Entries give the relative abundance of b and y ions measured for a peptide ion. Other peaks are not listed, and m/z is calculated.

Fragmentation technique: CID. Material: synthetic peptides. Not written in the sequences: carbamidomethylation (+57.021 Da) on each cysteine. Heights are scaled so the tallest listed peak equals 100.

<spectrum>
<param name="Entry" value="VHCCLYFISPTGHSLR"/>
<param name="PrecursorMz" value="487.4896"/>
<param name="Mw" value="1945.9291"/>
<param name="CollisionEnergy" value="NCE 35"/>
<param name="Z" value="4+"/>
<x>175.119 188.121 199.086 224.126 237.135 256.477 256.651 279.102 285.161 285.487 288.203 323.182 335.644 335.685 372.205 375.235 384.212 397.165 417.175 426.559 427.728 464.254 512.294 517.598 547.252 557.196 557.804 569.315 570.941 590.768 591.613 616.628 639.294 639.336 670.280 670.363 695.878 718.328 767.416 833.343 854.448 886.916 924.438 967.532 980.412 1093.496</x>
<intensity>1 1 1 1 1 1 1 1 1 1 1 6 18 18 44 4 43 1 75 23 48 1 1 1 22 4 100 2 1 4 5 1 60 60 19 19 1 1 6 12 1 1 1 1 4 1</intensity>
<ion>"y1" "y3++" "b3++" "y6+++" "b2" "y7+++" "y4++" "b4++" "y5++" "y8+++" "y2" "y9+++" "b5++" "y6++" "y10+++" "y3" "y7++" "b3" "b6++" "y11+++" "y8++" "y12+++" "y4" "y13+++" "b8++" "b4" "y10++" "y5" "y14+++" "b9++" "b15+++" "y15+++" "b10++" "y11++" "b5" "y6" "y12++" "b12++" "y7" "b6" "y8" "b15++" "y15++" "y9" "b7" "b8"</ion>
</spectrum>

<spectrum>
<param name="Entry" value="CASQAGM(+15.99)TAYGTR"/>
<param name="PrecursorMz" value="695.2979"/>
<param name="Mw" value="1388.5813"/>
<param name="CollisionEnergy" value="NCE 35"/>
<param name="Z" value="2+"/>
<x>232.075 276.167 319.107 333.188 334.672 408.189 436.700 447.166 472.219 496.251 518.203 536.248 567.289 575.224 579.764 615.283 668.336 722.260 815.372 823.307 872.393 894.344 943.430 1057.408 1071.489 1114.429 1158.521 1215.477 1229.558</x>
<intensity>12 4 11 35 1 1 1 11 1 55 28 4 20 3 26 1 30 8 12 6 100 18 70 28 24 4 37 6 1</intensity>
<ion>"b2" "y2" "b3" "y3" "y6++" "y7++" "y8++" "b4" "y9++" "y4" "b5" "y10++" "y5" "b6" "y11++" "y12++" "y6" "b7" "y7" "b8" "y8" "b9" "y9" "b10" "y10" "b11" "y11" "b12" "y12"</ion>
</spectrum>

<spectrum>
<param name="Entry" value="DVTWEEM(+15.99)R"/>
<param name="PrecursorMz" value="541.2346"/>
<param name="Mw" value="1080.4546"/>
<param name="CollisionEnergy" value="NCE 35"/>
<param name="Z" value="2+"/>
<x>175.119 215.103 316.150 322.154 383.663 434.187 451.197 502.230 580.240 631.272 760.315 766.319 867.367 907.350</x>
<intensity>1 15 15 4 2 100 13 5 39 6 2 41 51 2</intensity>
<ion>"y1" "b2" "b3" "y2" "y5++" "y6++" "y3" "b4" "y4" "b5" "b6" "y5" "y6" "b7"</ion>
</spectrum>

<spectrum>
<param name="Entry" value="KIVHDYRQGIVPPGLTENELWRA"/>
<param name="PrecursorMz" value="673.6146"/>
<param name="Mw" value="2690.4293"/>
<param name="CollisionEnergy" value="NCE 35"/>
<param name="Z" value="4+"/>
<x>242.186 246.156 252.806 273.163 297.174 304.840 341.255 404.228 432.235 437.251 459.227 469.602 478.314 509.751 520.960 545.319 549.296 558.654 566.293 592.337 593.341 594.804 605.838 635.351 643.330 646.018 655.372 700.373 703.899 716.380 741.391 752.425 754.074 756.404 780.936 784.401 788.405 797.933 816.101 817.424 826.444 837.478 855.119 868.134 888.002 890.473 912.505 917.448 952.523 968.524 1009.545 1018.495 1040.564 1050.055 1074.066 1097.585 1107.569 1130.608 1131.579 1176.098 1188.601 1210.669 1223.647 1285.654 1309.738 1382.706</x>
<intensity>1 9 1 1 1 1 1 1 28 1 3 4 3 7 5 28 3 13 7 38 15 8 8 22 13 9 100 5 4 64 1 3 67 5 29 3 19 3 83 16 4 49 8 13 15 4 5 9 14 1 2 3 1 1 3 1 1 7 3 1 1 1 1 1 1 1</intensity>
<ion>"b2" "y2" "b6+++" "y4++" "b5++" "b7+++" "b3" "b10+++" "y3" "b11+++" "y7++" "b12+++" "b4" "y8++" "b14+++" "y4" "b9++" "b15+++" "y9++" "b16+++" "b5" "y10++" "b10++" "b17+++" "y11++" "y17+++" "b11++" "y18+++" "b12++" "b19+++" "y13++" "b13++" "b20+++" "b6" "b14++" "y20+++" "y6" "y14++" "b21+++" "y21+++" "y15++" "b15++" "y22+++" "b22+++" "b16++" "y16++" "b7" "y7" "b17++" "y17++" "b18++" "y8" "b8" "y18++" "b19++" "b9" "y19++" "b20++" "y9" "y20++" "y10" "b10" "b21++" "y11" "b11" "y12"</ion>
</spectrum>

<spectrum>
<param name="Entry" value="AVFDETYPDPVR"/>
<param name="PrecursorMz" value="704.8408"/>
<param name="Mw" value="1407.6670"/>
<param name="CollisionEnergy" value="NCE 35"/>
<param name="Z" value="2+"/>
<x>274.187 318.181 371.240 424.219 433.208 486.267 488.740 546.254 562.251 583.320 619.788 663.298 669.322 746.383 826.362 847.431 923.415 976.473 1038.442 1091.500 1135.494 1234.563 1238.569 1337.637</x>
<intensity>1 2 15 1 3 4 1 2 6 100 25 13 1 31 33 21 2 7 4 8 1 4 8 1</intensity>
<ion>"y2" "b3" "y3" "y7++" "b4" "y4" "y8++" "y9++" "b5" "y5" "y10++" "b6" "y11++" "y6" "b7" "y7" "b8" "y8" "b9" "y9" "b10" "b11" "y10" "y11"</ion>
</spectrum>

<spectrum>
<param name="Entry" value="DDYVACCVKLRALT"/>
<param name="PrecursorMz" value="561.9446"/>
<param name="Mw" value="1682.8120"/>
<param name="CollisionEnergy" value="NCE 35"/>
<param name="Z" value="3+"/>
<x>231.061 233.150 287.190 304.187 351.237 394.124 400.771 460.288 480.787 493.193 556.231 560.802 564.230 573.372 596.320 645.855 690.824 701.467 724.261 726.342 727.386 782.884 800.535 884.291 983.360 1111.455 1120.597</x>
<intensity>7 1 1 1 2 22 1 1 3 20 1 1 1 2 100 54 2 1 1 1 81 14 1 1 1 1 1</intensity>
<ion>"b2" "y2" "y5++" "y3" "y6++" "b3" "y7++" "y4" "y8++" "b4" "b9++" "y9++" "b5" "y5" "y10++" "y11++" "b11++" "y6" "b6" "b12++" "y12++" "b13++" "y7" "b7" "b8" "b9" "y9"</ion>
</spectrum>